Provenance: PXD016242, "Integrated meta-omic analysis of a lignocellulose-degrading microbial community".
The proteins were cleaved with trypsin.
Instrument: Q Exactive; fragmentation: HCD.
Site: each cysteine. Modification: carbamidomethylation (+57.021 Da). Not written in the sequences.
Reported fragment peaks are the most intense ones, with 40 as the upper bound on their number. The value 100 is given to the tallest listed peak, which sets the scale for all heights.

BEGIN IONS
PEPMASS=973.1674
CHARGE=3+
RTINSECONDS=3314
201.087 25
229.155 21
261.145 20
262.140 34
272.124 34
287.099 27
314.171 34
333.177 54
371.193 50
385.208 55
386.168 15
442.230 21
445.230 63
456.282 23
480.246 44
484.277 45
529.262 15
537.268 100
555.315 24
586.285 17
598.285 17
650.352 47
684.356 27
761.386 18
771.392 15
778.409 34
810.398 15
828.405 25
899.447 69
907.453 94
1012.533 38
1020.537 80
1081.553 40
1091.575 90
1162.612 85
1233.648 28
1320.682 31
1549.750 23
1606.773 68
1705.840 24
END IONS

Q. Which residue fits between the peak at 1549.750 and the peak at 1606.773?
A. The spacing of 57.023 matches glycine (G), whose residue mass is 57.021.

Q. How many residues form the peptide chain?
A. The peptide has 31 residues.

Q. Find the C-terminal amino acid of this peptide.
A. The residue is lysine (K).

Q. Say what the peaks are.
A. y2 (262.140), y3 (333.177), y4 (480.246), y5 (537.268), y6 (650.352), y7 (778.409), y8 (907.453), y9 (1020.537), y10 (1091.575), y11 (1162.612), y12 (1233.648), y13 (1320.682), y16 (1549.750), y17 (1606.773), y18 (1705.840), b3 (314.171), b4 (385.208), b5 (484.277), b6 (555.315), b7 (684.356), b8 (771.392), b9 (828.405), b10 (899.447), b11 (1012.533), y7-NH3 (761.386), b9-H2O (810.398), b12-H2O (1081.553), a5 (456.282), int AE (201.087), int AEA (272.124), int GGGD (287.099), int IEQ (371.193), int AIEQ (442.230)

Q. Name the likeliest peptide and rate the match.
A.
1. IAEAVAESGAISIVGGGDSAAAIEQLGFADK, 0.99

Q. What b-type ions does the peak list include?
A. b3, b4, b5, b6, b7, b8, b9, b10 and b11.